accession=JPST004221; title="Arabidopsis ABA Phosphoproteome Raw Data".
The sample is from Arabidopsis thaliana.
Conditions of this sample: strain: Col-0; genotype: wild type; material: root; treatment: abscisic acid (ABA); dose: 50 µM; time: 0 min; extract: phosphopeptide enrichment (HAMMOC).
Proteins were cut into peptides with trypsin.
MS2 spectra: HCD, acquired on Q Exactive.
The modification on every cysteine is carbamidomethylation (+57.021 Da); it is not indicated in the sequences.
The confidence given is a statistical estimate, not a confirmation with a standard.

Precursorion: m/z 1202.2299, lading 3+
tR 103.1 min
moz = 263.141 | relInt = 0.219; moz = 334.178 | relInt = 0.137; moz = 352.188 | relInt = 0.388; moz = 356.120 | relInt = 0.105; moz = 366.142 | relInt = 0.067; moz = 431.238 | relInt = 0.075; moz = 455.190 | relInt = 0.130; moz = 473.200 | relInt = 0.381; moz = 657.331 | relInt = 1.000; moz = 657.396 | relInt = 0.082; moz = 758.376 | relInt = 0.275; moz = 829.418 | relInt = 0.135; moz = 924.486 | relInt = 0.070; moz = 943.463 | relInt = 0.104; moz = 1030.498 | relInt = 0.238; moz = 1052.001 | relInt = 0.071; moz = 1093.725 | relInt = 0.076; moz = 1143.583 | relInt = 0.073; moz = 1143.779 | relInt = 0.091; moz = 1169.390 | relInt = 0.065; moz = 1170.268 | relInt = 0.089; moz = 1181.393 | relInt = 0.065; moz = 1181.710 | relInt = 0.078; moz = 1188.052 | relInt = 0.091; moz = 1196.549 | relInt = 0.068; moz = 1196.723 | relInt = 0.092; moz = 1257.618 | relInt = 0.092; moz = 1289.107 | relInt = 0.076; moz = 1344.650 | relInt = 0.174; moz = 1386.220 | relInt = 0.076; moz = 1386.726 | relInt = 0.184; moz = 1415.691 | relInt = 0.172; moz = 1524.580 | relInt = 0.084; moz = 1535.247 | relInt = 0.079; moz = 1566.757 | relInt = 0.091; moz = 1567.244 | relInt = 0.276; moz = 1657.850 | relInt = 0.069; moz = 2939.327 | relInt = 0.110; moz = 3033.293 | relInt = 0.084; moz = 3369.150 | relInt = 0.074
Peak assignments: 431.238 y3 +QQR; 657.331 y5 +PE; 758.376 y6 +T; 829.418 y7 +A; 943.463 y8 +N; 1030.498 y9 +S; 1143.583 y10 +L; 1257.618 y11 +N; 1344.650 y12 +S; 1415.691 y13 +A; 1566.757 y29(2+); 473.200 b6; 1524.580 b15; 356.120 b5-H2O; 455.190 b6-H2O; 1196.549 p-NH3(3+)
Peptide: GGSGDVPPYDM(ox)GNNM(ox)PLTIGALASNLSNATPEQQR - fairly confident, 90%
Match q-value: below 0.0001
Measured neutral mass: 3603.668 Da
Order taken from the database: G1-V6, P7-M15, P16-L22, P31-E32, Q33-R35